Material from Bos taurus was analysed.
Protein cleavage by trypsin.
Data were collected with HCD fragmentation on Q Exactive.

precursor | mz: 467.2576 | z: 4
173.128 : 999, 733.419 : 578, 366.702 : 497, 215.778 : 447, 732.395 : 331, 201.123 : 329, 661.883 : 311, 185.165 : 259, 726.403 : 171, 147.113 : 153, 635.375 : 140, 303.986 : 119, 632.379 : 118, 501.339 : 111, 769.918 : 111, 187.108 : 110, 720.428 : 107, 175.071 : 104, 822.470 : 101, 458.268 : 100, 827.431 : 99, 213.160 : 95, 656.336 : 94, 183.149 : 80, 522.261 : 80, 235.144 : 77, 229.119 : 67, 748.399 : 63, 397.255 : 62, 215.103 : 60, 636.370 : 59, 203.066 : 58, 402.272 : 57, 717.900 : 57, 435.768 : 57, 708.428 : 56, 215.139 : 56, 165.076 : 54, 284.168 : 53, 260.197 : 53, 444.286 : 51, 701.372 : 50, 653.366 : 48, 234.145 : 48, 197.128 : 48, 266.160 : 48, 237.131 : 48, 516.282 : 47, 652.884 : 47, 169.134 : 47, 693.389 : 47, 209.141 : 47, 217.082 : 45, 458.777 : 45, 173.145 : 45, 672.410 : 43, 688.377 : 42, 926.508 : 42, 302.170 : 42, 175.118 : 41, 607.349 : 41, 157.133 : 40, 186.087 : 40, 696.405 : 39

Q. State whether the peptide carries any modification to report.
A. No, nothing to report.

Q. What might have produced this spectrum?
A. VLDSEGQLRLVGSDLHK
Probability correct: 99%

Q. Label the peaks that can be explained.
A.
147.11	y1
185.17	a2
213.16	b2
266.16	y2-H2O
284.17	y2
397.26	y3
653.37	y12-NH3²⁺
656.34	y6
661.88	y12²⁺
726.40	y13²⁺
769.92	y14²⁺
827.43	y15²⁺

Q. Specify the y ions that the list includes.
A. y1, y2, y3, y6, y12, y13, y14 and y15.